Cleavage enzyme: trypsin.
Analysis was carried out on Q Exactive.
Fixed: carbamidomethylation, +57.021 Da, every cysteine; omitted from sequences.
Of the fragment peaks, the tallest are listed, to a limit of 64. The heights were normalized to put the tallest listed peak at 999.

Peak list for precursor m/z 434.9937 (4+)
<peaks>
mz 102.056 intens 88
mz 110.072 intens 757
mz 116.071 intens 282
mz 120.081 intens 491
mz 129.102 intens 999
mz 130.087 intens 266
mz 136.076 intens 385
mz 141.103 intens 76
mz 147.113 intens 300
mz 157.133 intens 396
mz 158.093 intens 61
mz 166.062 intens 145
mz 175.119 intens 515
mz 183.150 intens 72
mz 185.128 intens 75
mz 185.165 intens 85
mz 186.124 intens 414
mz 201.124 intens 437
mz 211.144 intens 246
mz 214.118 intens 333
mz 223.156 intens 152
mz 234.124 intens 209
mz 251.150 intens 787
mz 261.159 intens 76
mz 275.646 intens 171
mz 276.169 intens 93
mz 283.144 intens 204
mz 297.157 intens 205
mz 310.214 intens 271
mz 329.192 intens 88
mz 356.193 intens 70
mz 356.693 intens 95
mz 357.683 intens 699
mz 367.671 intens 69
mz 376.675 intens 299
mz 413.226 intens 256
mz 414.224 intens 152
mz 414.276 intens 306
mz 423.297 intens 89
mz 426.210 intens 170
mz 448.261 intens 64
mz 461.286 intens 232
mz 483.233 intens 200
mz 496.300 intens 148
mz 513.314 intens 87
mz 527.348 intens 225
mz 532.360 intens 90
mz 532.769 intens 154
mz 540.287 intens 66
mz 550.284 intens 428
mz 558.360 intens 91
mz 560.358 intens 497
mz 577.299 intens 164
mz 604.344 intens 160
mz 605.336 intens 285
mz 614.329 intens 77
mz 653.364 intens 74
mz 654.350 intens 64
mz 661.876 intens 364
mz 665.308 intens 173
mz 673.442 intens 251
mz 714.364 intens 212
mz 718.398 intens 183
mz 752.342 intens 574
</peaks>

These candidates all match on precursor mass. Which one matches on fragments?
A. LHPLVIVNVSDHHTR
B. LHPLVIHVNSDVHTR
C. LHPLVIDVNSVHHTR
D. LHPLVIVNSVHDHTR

Select A (LHPLVIVNVSDHHTR).

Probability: 99%
Peak assignments:
  110.072 immonium H
  158.093 y1-NH3
  175.119 y1
  223.156 a2
  251.150 b2
  275.646 y4++
  276.169 y2
  310.214 int. PLV
  367.671 y6-H2O++
  376.675 y6++
  413.226 y3
  423.297 int. PLVI
  426.210 y7++
  461.286 b4
  483.233 y8++
  532.360 a5
  532.769 y9++
  550.284 y4
  560.358 b5
  654.350 b12-NH3++
  665.308 y5
  673.442 b6
  752.342 y6